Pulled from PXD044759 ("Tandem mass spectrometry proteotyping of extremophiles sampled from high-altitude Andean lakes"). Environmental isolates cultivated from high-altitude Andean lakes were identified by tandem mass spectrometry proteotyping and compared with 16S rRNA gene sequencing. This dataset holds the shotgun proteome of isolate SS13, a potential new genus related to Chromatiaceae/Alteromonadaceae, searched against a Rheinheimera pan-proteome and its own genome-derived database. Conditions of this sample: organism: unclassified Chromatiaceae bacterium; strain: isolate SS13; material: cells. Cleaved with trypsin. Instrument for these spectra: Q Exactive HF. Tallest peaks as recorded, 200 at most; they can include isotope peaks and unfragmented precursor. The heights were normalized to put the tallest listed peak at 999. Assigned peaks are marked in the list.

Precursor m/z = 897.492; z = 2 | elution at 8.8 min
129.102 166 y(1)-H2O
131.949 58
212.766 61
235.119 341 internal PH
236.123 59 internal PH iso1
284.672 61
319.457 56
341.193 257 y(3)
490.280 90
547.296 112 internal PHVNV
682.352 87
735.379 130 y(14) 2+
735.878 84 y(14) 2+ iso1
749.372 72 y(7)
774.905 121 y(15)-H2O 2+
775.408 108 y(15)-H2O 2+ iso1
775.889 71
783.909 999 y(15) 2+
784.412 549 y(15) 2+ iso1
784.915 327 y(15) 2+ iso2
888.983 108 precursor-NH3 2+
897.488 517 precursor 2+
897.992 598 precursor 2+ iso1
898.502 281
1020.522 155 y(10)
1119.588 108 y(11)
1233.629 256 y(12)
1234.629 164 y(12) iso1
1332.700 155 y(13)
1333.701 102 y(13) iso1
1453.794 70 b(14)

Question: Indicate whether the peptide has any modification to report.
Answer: Negative.

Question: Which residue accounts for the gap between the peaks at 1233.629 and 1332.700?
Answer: Gap 99.071: valine (V), residue mass 99.068.

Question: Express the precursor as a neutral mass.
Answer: 1792.969 Da = 2 × (m/z − 1.00728).

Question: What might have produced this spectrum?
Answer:
- VKPHVNVGTIGHVDHGK (0.99)